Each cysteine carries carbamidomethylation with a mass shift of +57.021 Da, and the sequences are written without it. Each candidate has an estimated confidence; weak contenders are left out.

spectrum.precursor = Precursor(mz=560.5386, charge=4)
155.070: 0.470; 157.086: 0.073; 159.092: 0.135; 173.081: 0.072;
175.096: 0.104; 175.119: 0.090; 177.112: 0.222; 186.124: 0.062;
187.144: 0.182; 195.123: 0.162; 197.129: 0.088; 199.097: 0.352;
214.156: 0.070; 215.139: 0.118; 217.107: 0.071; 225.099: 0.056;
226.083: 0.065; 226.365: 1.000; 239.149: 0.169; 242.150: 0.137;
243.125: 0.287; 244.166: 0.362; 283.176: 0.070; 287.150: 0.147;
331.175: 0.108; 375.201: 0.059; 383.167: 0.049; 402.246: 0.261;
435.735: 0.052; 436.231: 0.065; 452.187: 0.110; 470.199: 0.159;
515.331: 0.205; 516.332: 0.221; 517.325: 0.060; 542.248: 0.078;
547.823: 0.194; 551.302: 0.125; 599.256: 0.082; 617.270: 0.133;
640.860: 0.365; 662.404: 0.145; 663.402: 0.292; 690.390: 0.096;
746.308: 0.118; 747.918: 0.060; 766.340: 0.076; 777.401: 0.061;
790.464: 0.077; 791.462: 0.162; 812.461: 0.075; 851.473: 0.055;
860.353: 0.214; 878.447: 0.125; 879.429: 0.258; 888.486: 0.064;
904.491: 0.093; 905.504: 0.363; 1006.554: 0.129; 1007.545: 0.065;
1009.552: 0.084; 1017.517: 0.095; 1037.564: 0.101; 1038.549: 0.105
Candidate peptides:
#1 HSSASFENVWLRPGELGGAPK, 90%
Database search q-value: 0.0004
Protein: Insulin receptor substrate 1 (IRS1, P35568)
Protein positions: 1141-1161
Precursor neutral mass: 2238.125 Da
Identified fragments:
155.070: 0.470 (n/a); 157.086: 0.073 (n/a); 159.092: 0.135 (imm(W)); 173.081: 0.072 (n/a);
175.096: 0.104 (n/a); 175.119: 0.090 (n/a); 177.112: 0.222 (n/a); 186.124: 0.062 (n/a);
187.144: 0.182 (n/a); 195.123: 0.162 (n/a); 197.129: 0.088 (n/a); 199.097: 0.352 (n/a);
214.156: 0.070 (n/a); 215.139: 0.118 (n/a); 217.107: 0.071 (n/a); 225.099: 0.056 (b2);
226.083: 0.065 (n/a); 226.365: 1.000 (n/a); 239.149: 0.169 (n/a); 242.150: 0.137 (n/a);
243.125: 0.287 (n/a); 244.166: 0.362 (y2); 283.176: 0.070 (n/a); 287.150: 0.147 (n/a);
331.175: 0.108 (n/a); 375.201: 0.059 (n/a); 383.167: 0.049 (b4); 402.246: 0.261 (n/a);
435.735: 0.052 (n/a); 436.231: 0.065 (n/a); 452.187: 0.110 (b5-H2O); 470.199: 0.159 (b5);
515.331: 0.205 (n/a); 516.332: 0.221 (n/a); 517.325: 0.060 (n/a); 542.248: 0.078 (n/a);
547.823: 0.194 (y11++); 551.302: 0.125 (n/a); 599.256: 0.082 (b6-H2O); 617.270: 0.133 (b6);
640.860: 0.365 (y12++); 662.404: 0.145 (n/a); 663.402: 0.292 (n/a); 690.390: 0.096 (y13++);
746.308: 0.118 (b7); 747.918: 0.060 (n/a); 766.340: 0.076 (n/a); 777.401: 0.061 (n/a);
790.464: 0.077 (n/a); 791.462: 0.162 (n/a); 812.461: 0.075 (n/a); 851.473: 0.055 (n/a);
860.353: 0.214 (b8); 878.447: 0.125 (n/a); 879.429: 0.258 (n/a); 888.486: 0.064 (n/a);
904.491: 0.093 (n/a); 905.504: 0.363 (n/a); 1006.554: 0.129 (n/a); 1007.545: 0.065 (n/a);
1009.552: 0.084 (n/a); 1017.517: 0.095 (n/a); 1037.564: 0.101 (n/a); 1038.549: 0.105 (n/a)

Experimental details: Sampled organism(s): Homo sapiens. The study tests whether a molecular glue-based PROTAC (CV2a), linking a 14-3-3/ERα stabilizer to a VHL ligand, stabilizes the 14-3-3/ERα complex in cells. MCF7 cells were treated with vehicle (DMSO) or 10 µM CV2a for 6 or 24 h, and endogenous 14-3-3 was immunoprecipitated and its interactors were profiled by label-free LC-MS/MS. Experimental condition: strain: MCF7; material: cells; extract: pan-14-3-3 immunoprecipitation. The proteins had been digested by trypsin. MS/MS on Orbitrap Exploris 480, fragmentation by HCD.